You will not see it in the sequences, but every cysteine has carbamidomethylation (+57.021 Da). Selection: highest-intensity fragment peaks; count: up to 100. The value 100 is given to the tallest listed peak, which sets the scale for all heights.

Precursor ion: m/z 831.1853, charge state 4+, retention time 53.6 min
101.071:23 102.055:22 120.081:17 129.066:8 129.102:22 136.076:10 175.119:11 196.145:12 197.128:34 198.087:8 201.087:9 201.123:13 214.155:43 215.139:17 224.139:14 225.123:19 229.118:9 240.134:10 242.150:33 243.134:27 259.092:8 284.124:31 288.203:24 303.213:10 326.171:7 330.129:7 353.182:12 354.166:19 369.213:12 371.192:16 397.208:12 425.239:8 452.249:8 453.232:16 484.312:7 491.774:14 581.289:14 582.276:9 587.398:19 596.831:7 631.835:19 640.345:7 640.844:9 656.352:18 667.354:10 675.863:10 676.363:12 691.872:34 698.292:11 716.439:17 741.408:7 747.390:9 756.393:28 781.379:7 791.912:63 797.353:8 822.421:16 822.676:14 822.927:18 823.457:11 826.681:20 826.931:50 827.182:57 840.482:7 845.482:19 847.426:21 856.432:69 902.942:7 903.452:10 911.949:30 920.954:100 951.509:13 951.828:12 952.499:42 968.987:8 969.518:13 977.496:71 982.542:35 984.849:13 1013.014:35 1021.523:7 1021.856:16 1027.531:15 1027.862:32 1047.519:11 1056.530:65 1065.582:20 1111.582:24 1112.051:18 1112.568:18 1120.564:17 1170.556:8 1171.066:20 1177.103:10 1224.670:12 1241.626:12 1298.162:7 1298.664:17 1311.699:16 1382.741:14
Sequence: unknown

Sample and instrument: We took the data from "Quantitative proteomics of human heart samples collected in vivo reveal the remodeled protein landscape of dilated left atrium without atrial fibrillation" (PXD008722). The sample material stems from Homo sapiens. Sample details: material: right atrium biopsy; clinical group: mitral valve regurgitation; fraction: 7. For digestion, trypsin was used. The instrument was Q Exactive, and the fragmentation method was HCD.